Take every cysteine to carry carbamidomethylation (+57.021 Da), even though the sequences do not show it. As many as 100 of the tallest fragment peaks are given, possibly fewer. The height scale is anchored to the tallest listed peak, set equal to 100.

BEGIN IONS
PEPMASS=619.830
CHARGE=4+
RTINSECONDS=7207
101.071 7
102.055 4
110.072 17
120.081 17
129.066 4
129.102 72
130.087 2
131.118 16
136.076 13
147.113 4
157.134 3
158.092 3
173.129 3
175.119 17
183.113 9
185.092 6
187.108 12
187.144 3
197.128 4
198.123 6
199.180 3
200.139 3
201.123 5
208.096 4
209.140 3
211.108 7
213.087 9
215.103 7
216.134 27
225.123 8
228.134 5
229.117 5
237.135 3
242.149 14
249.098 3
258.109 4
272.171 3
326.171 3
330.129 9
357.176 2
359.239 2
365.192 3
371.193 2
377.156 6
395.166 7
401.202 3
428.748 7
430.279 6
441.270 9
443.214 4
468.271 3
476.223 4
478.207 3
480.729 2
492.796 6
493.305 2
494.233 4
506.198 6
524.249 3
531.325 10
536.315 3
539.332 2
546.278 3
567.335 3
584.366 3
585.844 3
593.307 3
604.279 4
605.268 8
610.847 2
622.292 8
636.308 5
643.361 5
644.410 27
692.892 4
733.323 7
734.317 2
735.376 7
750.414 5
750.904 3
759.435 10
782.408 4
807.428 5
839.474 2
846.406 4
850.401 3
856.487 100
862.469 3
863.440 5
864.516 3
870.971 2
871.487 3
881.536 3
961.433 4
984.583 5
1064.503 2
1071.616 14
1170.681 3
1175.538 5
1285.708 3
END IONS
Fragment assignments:
* 101.071 = immonium Q
* 102.055 = immonium E
* 110.072 = immonium H
* 158.092 = y1-17
* 175.119 = y1
* 185.092 = internal-PD-28
* 187.108 = internal-VS
* 198.123 = internal-SK-18
* 200.139 = internal-VQ-28
* 201.123 = internal-ID-28
* 209.140 = internal-HV-28
* 213.087 = internal-PD
* 215.103 = internal-DV
* 216.134 = internal-SK
* 225.123 = b2-17
* 228.134 = internal-VQ
* 229.117 = internal-ID
* 237.135 = internal-HV
* 242.149 = b2
* 258.109 = internal-QE
* 326.171 = internal-PDL
* 330.129 = internal-DVD
* 357.176 = internal-QID
* 359.239 = y3
* 365.192 = internal-QHV
* 371.193 = b3
* 377.156 = internal-EQH-18
* 395.166 = internal-EQH
* 401.202 = internal-VDVS
* 428.748 = y8^2+
* 430.279 = y4
* 443.214 = internal-IDVD
* 492.796 = y9^2+
* 494.233 = internal-EQHV
* 531.325 = y5
* 536.315 = y10^2+
* 546.278 = b9^2+
* 585.844 = y11^2+
* 636.308 = b5
* 643.361 = y12^2+
* 644.410 = y6
* 692.892 = y13^2+
* 735.376 = b6
* 750.414 = y14^2+
* 759.435 = y7
* 846.406 = b7-17
* 856.487 = y8
* 862.469 = y16-17^2+
* 863.440 = b7
* 870.971 = y16^2+
* 984.583 = y9
* 1071.616 = y10
* 1170.681 = y11
* 1285.708 = y12
Leading candidate: IQEQHVQIDVDVSKPDLTAALR as its M+1 isotope
ID confidence: 85%
PTMs: none
Intensity explained: 61%
Source protein: Vimentin (VIM, P08670)
Position in protein: 249-270
Protein's organism: Homo sapiens
Measured neutral mass: 2475.291 Da (M+1 peak)

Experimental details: Species of origin: Homo sapiens. Experimental condition: material: peripheral blood mononuclear cells; treatment: inflammatory stimulation; extract: nuclear proteins; method: Q Exactive LC-MS/MS. Method used for fragmentation: HCD.